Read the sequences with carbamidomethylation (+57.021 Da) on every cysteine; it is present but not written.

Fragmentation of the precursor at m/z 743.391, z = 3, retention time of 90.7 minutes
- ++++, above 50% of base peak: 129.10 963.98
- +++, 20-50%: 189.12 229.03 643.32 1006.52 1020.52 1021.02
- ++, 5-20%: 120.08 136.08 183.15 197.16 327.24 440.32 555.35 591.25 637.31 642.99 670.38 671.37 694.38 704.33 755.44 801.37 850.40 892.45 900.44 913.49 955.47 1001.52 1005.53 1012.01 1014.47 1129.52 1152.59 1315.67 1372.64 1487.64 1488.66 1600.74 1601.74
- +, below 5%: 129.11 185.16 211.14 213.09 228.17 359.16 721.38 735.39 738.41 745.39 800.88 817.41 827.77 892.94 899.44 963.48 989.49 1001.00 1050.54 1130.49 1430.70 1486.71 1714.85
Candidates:
1. KVVLDDKDYFLFRDGDILG | 0.99
Formula: C103H158N24O31; Explained intensity: 50%; Cleavages seen: 14 of 18; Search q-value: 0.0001; Protein's organism: Homo sapiens; Precursor neutral mass: 2227.151 Da; Residues whose order the peaks leave open: R13-D16, L18-G19
Marked peaks: {"y2": 189.12, "y7": 745.39, "y8": 892.45, "y9": 1005.53, "y10": 1152.59, "y11": 1315.67, "y12": 1430.70, "y17²⁺": 1001.00, "y18²⁺": 1050.54, "b2": 228.17, "b3": 327.24, "b4": 440.32, "b5": 555.35, "b6": 670.38, "b8": 913.49, "b16²⁺": 963.98, "b17²⁺": 1020.52, "b2-NH3": 211.14, "b16-NH3²⁺": 955.47, "b17-NH3²⁺": 1012.01, "int DDK": 359.16, "imm F": 120.08, "imm R": 129.11, "imm Y": 136.08, "b17²⁺+i": 1021.02}

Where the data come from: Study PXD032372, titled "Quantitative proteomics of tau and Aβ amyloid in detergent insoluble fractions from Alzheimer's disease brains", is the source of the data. The sample is from Homo sapiens. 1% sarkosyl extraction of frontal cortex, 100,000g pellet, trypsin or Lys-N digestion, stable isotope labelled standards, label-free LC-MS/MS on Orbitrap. Recorded for this sample: material: frontal cortex; clinical group: Alzheimer's disease. Protease used: Lys-N. For these measurements the instrument was Orbitrap Eclipse and fragmentation was done by HCD.